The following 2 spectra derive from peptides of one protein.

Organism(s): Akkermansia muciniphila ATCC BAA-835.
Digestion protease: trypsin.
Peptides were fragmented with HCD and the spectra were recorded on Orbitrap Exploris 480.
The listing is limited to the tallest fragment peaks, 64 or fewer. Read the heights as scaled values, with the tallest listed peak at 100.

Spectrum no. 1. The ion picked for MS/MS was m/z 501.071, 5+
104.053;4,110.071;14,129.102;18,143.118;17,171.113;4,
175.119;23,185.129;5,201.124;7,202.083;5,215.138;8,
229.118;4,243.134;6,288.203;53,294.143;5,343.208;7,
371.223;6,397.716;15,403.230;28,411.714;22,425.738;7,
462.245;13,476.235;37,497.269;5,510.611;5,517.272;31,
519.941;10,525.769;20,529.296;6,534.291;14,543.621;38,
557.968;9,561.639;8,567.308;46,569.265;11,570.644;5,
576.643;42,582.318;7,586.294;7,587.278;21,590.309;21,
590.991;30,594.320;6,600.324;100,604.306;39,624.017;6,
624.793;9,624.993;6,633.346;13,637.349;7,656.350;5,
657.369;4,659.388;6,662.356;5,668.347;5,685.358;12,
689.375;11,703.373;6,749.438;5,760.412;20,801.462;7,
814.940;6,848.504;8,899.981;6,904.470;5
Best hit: GIGRETAHEVIKEHAVAVSNDLR
Confidence in the match: near certain, 99%
Interpreted peaks: 110.071 (imm H); 143.118 (a2); 171.113 (b2); 175.119 (y1); 201.124 (EV-CO internal); 202.083 (SN internal); 229.118 (EV internal); 288.203 (y2); 294.143 (y5-NH3 2+); 403.230 (y3); 411.714 (b8 2+); 476.235 (b9 2+); 517.272 (y4); 519.941 (b14 3+); 525.769 (b10 2+); 543.621 (b15 3+); 576.643 (b16 3+); 582.318 (b11 2+); 586.294 (y5-H2O); 587.278 (y5-NH3); 600.324 (b17 3+); 604.306 (y5); 633.346 (b18 3+); 637.349 (b12-H2O 2+); 657.369 (a7); 662.356 (b19 3+); 685.358 (b7); 703.373 (y6); 899.981 (b17 2+)

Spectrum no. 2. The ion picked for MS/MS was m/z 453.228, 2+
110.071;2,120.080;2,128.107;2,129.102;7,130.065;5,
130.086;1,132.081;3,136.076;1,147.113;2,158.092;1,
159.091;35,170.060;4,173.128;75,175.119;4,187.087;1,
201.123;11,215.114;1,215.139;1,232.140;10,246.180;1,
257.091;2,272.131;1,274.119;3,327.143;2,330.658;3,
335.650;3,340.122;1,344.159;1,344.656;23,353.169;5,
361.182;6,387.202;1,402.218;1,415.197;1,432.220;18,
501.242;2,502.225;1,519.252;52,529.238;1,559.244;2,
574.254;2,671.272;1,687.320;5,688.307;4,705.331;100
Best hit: SIWSAEGR
Confidence in the match: near certain, 99%
Interpreted peaks: 158.092 (y1-NH3); 159.091 (imm W); 173.128 (a2); 175.119 (y1); 201.123 (b2); 215.114 (y2-NH3); 232.140 (y2); 274.119 (WS internal); 344.159 (y3-NH3); 344.656 (y6-NH3 2+); 353.169 (y6 2+); 361.182 (y3); 387.202 (b3); 415.197 (y4-NH3); 432.220 (y4); 501.242 (y5-H2O); 502.225 (y5-NH3); 519.252 (y5); 687.320 (y6-H2O); 688.307 (y6-NH3); 705.331 (y6)

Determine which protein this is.
Adenylosuccinate lyase (Amuc_1941, B2UNN8).

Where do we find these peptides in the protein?
SIWSAEGR (19-26), GIGRETAHEVIKEHAVAVSNDLR (382-404).

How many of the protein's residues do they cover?
A total of 31 of 474 residues (7%).